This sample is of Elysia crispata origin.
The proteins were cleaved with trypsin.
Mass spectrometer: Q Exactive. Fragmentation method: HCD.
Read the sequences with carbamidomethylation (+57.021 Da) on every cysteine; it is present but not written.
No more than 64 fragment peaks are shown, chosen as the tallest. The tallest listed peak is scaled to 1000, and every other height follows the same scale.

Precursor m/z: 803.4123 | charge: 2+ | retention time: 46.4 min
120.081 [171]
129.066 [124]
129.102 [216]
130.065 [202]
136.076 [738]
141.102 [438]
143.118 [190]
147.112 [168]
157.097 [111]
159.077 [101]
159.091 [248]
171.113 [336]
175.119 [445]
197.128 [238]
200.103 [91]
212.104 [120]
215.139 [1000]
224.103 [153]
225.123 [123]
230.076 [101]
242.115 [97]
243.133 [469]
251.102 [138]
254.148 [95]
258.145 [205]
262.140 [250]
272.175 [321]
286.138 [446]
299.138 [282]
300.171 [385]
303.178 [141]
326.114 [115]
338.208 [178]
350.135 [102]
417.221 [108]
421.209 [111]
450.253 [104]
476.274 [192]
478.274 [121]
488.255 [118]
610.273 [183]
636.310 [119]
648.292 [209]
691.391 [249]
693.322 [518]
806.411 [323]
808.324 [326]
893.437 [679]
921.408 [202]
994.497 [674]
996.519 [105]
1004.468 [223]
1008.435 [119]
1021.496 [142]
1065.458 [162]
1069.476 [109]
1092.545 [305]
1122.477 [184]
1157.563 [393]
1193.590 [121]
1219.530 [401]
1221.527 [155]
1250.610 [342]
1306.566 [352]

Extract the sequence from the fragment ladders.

The neutral mass of the precursor (m/z 803.4123, 2+) is 1604.810 Da.

y series, C-terminal residue first, counted from water plus a proton (19.018):
y1 147.112: +128.094 = K
y2 262.140: +115.028 = D
y4 476.274: +214.134 = perhaps L/I + T (order unknown)
y5 636.310: +160.036 = C(+57.02)
y6 693.322: +57.012 = G
y7 806.411: +113.089 = L/I
y8 893.437: +87.026 = S
y9 1021.496: +128.059 = Q
y10 1092.545: +71.049 = A
y11 1193.590: +101.045 = T
y12 1250.610: +57.020 = G
End of the y ladder to MH+: 355.21 = a gap that this step does not resolve

The steps fix [355.21 Da]GTAQSLGC[214.134 Da]DK, where a mass stands for residues that they leave open. L = Leu or Ile.

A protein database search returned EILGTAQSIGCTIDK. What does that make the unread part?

The gap of 355.21 is EIL, calculated 355.211.
The gap of 214.134 is TI, calculated 214.132.
Its calculated mass is 1604.808 Da, and the precursor gives 1604.810.

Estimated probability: 99%
Labelled peaks: 215.139 a2 | 893.437 y8 | 693.322 y6 | 243.133 b2 | 1250.610 y12 | 806.411 y7 | 1092.545 y10 | 262.140 y2 | 1004.468 y9-NH3 | 129.102 y1-H2O | 258.145 int SIG | 476.274 y4 | 338.208 b3-H2O | 147.112 y1 | 1021.496 y9 | 225.123 b2-H2O | 1193.590 y11 | 636.310 y5